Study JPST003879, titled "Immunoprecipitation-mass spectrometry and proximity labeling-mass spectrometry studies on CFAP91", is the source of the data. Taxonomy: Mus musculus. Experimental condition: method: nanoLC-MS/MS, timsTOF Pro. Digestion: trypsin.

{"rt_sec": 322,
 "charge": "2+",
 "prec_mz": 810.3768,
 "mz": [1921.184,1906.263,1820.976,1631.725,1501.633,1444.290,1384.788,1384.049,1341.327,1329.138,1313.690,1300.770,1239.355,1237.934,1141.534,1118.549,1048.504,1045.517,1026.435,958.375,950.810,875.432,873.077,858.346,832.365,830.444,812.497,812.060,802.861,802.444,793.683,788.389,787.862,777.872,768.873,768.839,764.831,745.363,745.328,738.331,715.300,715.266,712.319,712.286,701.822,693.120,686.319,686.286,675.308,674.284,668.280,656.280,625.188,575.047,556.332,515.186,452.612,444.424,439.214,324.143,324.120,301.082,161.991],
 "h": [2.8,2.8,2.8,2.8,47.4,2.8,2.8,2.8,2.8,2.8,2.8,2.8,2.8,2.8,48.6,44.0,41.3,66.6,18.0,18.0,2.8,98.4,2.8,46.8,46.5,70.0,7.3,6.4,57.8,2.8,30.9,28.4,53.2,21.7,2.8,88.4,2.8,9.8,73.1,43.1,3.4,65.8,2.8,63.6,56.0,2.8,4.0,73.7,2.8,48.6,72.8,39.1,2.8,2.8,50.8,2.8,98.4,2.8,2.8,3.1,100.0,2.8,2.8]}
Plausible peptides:
  C(cam)GQSAAVASPGGSIDSR (90%)
Error: +1.3 ppm
Backbone bonds with an ion: 4 of 16
Protein: Filamin-A (Flna, Q8BTM8)
Fragment ions: 788.389 = y8; 875.432 = y9; 1045.517 = y11; 674.284 = b7; 745.328 = b8; 832.365 = b9; 656.280 = b7-H2O; 1026.435 = b12-NH3